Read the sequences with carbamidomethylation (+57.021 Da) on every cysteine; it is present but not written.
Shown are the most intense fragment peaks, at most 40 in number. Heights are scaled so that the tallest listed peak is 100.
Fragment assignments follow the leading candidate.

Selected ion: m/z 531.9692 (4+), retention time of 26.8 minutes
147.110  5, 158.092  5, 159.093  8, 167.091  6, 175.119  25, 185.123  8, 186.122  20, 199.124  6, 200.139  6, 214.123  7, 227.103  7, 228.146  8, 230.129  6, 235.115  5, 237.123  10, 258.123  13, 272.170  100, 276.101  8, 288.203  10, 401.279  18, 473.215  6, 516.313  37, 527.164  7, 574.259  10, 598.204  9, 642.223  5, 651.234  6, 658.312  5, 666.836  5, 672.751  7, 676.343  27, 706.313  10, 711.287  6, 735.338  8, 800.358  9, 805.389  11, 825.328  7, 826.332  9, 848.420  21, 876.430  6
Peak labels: 175.119 y1 +R, 288.203 y2 +L, 516.313 y4 +DL, 676.343 y5 +C, 158.092 y1-NH3, 651.234 b11-NH3^2
Peptide call: ECAHCKSEDSNMCDLLR - fairly confident
Mods: only the fixed ones
Elemental formula: C81H133N27O32S4
Calculated mass: 2123.8493 Da
Precursor error: -0.7 ppm
Bond coverage: 4 of 16
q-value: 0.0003
Precursor neutral mass: 2123.848 Da
Order not fixed by the main ion series: E1-M12, D14-L15

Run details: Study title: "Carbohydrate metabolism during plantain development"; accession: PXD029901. The sample was taken from Musa AAB Group. The sample: material: fruit pulp; extract: phenol extraction, ammonium acetate precipitation, tryptic digest. Proteolysis was carried out with trypsin. Acquired on Q Exactive.